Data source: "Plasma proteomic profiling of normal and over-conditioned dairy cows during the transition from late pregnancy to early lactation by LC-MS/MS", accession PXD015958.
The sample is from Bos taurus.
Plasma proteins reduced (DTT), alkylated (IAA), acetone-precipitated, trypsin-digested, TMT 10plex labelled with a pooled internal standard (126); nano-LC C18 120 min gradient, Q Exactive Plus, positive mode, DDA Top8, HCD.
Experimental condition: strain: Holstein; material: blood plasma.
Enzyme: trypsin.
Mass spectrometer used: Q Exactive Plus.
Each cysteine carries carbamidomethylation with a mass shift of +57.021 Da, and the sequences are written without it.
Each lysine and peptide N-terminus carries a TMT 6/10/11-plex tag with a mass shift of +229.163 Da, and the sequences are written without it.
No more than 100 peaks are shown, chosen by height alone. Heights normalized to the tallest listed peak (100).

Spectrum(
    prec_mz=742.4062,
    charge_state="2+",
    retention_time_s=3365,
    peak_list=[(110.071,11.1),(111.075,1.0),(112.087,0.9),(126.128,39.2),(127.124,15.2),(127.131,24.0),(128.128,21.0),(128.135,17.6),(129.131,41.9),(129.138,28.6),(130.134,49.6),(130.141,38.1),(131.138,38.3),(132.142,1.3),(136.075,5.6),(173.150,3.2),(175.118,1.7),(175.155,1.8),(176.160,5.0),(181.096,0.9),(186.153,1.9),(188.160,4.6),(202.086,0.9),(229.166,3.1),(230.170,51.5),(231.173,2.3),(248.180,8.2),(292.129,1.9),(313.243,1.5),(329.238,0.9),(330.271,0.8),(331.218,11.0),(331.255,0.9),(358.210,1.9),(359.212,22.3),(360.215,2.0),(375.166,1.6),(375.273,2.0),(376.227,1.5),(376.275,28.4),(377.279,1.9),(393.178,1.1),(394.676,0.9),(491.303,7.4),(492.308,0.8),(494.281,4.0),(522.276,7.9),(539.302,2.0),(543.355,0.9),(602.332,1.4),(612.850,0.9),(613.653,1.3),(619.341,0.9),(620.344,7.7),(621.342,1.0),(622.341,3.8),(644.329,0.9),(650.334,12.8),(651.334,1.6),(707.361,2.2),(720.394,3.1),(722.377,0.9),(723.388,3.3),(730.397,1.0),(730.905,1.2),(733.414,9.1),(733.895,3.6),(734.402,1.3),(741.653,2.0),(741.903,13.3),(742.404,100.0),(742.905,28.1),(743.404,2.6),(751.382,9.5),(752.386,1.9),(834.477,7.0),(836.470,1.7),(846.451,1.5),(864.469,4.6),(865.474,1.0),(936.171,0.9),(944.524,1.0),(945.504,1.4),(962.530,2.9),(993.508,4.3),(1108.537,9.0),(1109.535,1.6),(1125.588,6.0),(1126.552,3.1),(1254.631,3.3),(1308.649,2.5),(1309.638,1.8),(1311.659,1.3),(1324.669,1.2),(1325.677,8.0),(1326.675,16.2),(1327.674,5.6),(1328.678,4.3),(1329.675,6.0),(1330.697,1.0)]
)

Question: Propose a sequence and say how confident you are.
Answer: EYQTIEDK (99%)

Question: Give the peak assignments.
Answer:
  376.275 y1
  491.303 y2
  620.344 y3
  834.477 y5
  962.530 y6
  1125.588 y7
  359.212 b1
  522.276 b2
  650.334 b3
  751.382 b4
  864.469 b5
  993.508 b6
  1108.537 b7
  602.332 y3-H2O
  358.210 y4-H2O(2+)
  944.524 y6-H2O
  945.504 y6-NH3
  846.451 b5-H2O
  331.218 a1
  494.281 a2
  622.341 a3
  723.388 a4
  836.470 a5
  733.895 precursor-NH3(2+)
  742.404 precursor(2+)
  292.129 internal YQ
  375.166 internal YQT-H2O
  393.178 internal YQT
  136.075 imm. Y
  230.170 cleaved tag
  126.128 tag reporter
  127.124 tag reporter
  127.131 tag reporter
  128.128 tag reporter
  128.135 tag reporter
  129.131 tag reporter
  129.138 tag reporter
  130.134 tag reporter
  130.141 tag reporter
  131.138 tag reporter
  132.142 tag reporter isotope
  231.173 cleaved tag isotope
  360.215 b1 isotope
  377.279 y1 isotope
  492.308 y2 isotope
  621.342 y3 isotope
  651.334 b3 isotope
  734.402 precursor-NH3(2+) isotope
  742.905 precursor(2+) isotope
  743.404 precursor(2+) 2nd isotope
  752.386 b4 isotope
  865.474 b5 isotope
  1109.535 b7 isotope

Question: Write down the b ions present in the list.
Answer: b1, b2, b3, b4, b5, b6 and b7.

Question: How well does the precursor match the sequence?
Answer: With a calculated m/z of 742.4059, the error comes to +0.5 ppm.

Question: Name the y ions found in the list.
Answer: y1, y2, y3, y5, y6 and y7.

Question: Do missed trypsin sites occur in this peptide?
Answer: Count: 0.